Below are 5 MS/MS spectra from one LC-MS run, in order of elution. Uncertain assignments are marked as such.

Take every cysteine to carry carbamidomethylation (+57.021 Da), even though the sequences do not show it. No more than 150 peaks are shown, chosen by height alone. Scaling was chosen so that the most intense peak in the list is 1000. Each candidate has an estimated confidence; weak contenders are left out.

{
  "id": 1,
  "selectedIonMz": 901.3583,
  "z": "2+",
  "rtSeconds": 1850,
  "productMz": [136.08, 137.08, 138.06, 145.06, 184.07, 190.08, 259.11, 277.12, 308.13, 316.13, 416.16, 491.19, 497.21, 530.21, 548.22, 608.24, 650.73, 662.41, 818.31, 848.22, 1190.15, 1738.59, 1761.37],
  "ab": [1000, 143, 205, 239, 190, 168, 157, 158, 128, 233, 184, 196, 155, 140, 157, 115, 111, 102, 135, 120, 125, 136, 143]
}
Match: GSYGSGGSSYGSGGGSYGSGGG
Confidence: uncertain, 60%
Peak annotations: 136.08 imm(Y), 145.06 b2, 316.13 y5-H2O, 491.19 b6-H2O, 190.08 y3, 277.12 y4, 259.11 y4-H2O, 548.22 b7-H2O, 497.21 y6, 137.08 imm(Y) iso1, 308.13 b3

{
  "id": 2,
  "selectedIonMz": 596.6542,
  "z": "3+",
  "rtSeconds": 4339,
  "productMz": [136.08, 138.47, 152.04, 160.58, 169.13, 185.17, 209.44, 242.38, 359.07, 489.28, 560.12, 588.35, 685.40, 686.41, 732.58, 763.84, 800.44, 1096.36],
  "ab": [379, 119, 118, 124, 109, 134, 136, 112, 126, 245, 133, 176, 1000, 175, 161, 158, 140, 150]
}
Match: EAQAATGFIVDPVSNLR
Confidence: probable, 90%
Elemental formula: C78H126N22O26
Organism: Homo sapiens
Termini: one end was not made by the enzyme
Residues the ladder does not order: E1-V10, S14-R17
Peak annotations: 685.40 y6, 489.28 y4, 588.35 y5, 686.41 y6 iso1, 800.44 y7

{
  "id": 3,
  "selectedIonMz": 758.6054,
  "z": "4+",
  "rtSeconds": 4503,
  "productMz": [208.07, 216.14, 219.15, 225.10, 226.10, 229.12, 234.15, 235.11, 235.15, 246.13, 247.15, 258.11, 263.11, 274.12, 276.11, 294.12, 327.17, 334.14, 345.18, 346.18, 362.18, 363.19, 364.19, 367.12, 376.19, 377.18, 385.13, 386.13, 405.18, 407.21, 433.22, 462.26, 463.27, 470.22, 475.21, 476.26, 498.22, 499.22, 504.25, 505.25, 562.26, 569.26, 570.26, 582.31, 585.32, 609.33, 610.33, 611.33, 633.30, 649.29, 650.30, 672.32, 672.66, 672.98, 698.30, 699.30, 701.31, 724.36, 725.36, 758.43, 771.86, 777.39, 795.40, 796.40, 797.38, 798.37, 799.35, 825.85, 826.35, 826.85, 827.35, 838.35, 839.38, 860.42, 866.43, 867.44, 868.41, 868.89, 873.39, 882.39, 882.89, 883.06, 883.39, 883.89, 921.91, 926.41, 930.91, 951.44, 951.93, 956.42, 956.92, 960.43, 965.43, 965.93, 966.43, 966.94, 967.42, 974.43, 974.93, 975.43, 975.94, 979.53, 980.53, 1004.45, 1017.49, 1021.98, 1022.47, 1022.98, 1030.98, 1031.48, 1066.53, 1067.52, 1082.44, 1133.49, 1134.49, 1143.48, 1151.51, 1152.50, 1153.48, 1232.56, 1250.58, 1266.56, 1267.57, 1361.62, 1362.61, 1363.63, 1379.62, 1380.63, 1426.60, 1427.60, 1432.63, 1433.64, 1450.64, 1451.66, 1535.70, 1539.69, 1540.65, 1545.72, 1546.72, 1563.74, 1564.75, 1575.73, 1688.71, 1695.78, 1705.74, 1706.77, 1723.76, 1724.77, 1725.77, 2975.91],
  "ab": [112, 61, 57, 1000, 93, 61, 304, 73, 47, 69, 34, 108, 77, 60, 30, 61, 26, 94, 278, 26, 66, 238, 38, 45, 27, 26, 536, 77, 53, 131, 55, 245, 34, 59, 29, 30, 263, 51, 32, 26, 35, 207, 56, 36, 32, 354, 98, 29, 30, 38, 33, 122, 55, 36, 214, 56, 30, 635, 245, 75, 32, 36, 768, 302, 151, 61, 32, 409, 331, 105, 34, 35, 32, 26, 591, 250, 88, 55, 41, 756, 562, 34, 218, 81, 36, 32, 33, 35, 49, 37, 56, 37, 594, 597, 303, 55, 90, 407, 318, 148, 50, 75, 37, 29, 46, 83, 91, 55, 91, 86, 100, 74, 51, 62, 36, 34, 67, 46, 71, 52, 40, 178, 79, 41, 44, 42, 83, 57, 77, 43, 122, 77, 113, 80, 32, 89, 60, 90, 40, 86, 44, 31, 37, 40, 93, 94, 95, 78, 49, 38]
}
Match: unknown

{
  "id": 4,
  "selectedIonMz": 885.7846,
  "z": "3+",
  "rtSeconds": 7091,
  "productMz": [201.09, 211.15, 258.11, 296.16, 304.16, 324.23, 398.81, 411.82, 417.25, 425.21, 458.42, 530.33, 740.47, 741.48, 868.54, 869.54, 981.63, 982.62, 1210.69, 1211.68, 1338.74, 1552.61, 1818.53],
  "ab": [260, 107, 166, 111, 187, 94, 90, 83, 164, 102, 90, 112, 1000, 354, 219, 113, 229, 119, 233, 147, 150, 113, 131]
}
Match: DGYM(ox)PRQYSLQNWEARLLLER isolated at M+1
Confidence: uncertain, 55%
Peak annotations: 304.16 y2, 417.25 y3, 530.33 y4

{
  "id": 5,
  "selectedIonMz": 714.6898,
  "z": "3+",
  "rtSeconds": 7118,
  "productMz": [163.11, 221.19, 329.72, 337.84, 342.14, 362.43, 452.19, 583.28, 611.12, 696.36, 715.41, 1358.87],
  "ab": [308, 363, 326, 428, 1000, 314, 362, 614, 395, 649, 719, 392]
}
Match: ADGYVDNLAEAVDLLLQHAD
Confidence: uncertain, 60%
Peak annotations: 342.14 y3, 696.36 y6, 583.28 y5, 452.19 y4-H2O

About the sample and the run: The biological material was derived from Homo sapiens. Recorded for this sample: material: epidermal skin (pooled from donors); extract: ProteaseMAX surfactant; time: 16 h trypsin digestion; digestion temperature: 37 °C. enzyme=trypsin. The measurements were made on Q Exactive.